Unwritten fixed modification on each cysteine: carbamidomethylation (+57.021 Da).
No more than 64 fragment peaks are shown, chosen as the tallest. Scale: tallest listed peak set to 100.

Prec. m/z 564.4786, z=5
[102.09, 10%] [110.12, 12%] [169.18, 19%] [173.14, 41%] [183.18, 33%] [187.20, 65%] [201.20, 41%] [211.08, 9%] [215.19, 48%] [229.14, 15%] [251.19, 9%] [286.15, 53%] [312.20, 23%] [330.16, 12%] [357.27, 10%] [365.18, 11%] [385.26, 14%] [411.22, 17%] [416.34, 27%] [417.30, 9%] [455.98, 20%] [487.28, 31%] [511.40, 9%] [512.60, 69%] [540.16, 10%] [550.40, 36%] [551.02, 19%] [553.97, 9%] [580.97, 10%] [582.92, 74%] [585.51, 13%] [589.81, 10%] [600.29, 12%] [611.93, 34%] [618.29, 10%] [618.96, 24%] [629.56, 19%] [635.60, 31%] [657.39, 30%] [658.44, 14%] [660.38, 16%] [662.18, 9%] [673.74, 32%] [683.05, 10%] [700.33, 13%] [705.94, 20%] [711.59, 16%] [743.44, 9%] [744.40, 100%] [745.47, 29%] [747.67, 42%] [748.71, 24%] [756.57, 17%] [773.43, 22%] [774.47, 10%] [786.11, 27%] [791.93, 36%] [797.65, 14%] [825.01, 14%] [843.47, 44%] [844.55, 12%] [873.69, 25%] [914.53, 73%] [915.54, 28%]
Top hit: EVTVEENNASPHFEPDLHIEDLRK
Estimated confidence: 99%
PTMs: none
Elemental formula: C122H188N34O43
Theoretical neutral mass: 2817.3570 Da
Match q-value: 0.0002
Residues whose order the peaks leave open: E1-V2, F13-L17, E20-D21, L22-K24
Fragment assignments: y(3) at 416.34; y(5) at 660.38; y(6) at 773.43; y(7)++ at 455.98; y(12)++ at 756.57; y(13)++ at 825.01; y(13)+++ at 550.40; y(14)++ at 873.69; y(14)+++ at 582.92; y(15)+++ at 611.93; y(16)+++ at 635.60; y(17)+++ at 673.74; y(18)+++ at 711.59; y(20)+++ at 797.65; b(2) at 229.14; b(3) at 330.16; b(2)-H2O at 211.08; b(3)-H2O at 312.20; b(4)-H2O at 411.22; a(1) at 102.09; a(2) at 201.20; y(11)++ or b(18)+++ at 683.05; imm. H at 110.12; y(3) isotope at 417.30; y(6) isotope at 774.47

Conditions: The enzyme used for digestion was trypsin. The spectra were recorded with HCD fragmentation. Fragments were measured at unit resolution, so match them within 0.5 m/z.